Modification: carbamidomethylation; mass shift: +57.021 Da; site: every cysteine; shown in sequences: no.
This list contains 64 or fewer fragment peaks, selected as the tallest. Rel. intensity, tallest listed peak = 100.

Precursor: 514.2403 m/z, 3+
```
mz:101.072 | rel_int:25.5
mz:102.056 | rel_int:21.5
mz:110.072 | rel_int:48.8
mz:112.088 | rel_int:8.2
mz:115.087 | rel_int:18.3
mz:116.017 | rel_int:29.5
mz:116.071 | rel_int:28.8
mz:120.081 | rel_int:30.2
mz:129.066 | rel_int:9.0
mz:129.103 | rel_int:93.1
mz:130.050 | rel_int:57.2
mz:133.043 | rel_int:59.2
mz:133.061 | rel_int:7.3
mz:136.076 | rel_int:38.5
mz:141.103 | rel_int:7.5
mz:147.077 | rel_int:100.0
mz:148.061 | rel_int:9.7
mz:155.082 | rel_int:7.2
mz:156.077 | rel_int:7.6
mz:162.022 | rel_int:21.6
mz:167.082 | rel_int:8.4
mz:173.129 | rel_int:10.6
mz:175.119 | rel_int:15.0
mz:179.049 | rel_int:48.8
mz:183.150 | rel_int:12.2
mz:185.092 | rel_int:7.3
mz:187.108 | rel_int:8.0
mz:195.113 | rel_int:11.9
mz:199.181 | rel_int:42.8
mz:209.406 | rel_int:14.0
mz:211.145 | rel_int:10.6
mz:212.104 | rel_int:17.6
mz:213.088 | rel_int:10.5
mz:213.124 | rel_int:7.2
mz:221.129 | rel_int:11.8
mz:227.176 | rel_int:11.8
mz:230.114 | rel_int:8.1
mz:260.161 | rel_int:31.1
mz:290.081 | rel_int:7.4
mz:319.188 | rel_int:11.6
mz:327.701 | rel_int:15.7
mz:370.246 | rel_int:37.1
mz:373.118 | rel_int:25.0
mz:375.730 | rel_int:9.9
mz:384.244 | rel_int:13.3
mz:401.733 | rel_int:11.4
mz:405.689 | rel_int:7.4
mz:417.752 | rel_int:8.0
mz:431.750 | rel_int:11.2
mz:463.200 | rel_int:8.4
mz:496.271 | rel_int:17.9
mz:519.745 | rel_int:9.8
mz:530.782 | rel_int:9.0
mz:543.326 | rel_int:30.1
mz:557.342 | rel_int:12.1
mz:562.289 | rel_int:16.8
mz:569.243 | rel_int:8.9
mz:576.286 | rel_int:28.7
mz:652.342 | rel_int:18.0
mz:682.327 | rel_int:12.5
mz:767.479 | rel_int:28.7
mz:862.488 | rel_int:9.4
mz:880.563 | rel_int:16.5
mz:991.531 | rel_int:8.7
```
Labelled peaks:
y1 +C	179.05
b2 +LL	227.18
b7	862.49
b7^2+	431.75
b8 +E	991.53
b8^2+	496.27
b9^2+ +C	576.29
y3-17	373.12
a2	199.18
Q immonium	101.07
E immonium	102.06
H immonium	110.07
R-17 immonium	112.09
C(cam) immonium	133.04
Proposed peptides:
#1 LLDQRVHECPNC | 90%
PTMs: only the fixed ones
Chemical formula: C62H101N21O21S2
Calculated mass: 1539.6922 Da
Precursor error: +4.4 ppm
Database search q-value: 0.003
Termini: one end was not made by the enzyme

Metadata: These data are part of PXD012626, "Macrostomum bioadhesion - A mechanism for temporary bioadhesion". The sample was obtained from Macrostomum lignano. The study identifies the proteins behind temporary adhesion in the flatworm Macrostomum lignano. Adhesive footprints from intact and tail-amputated worms, deglycosylated tail tissue, and lectin PNA pull-downs with blocked-lectin controls were analysed by LC-MS/MS after digestion with different proteases. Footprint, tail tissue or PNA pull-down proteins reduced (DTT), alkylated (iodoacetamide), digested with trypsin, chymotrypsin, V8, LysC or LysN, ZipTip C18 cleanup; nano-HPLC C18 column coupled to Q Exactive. Proteins were cut into peptides with Lys-N. The fragmentation method was HCD, and the measurements were made on Q Exactive.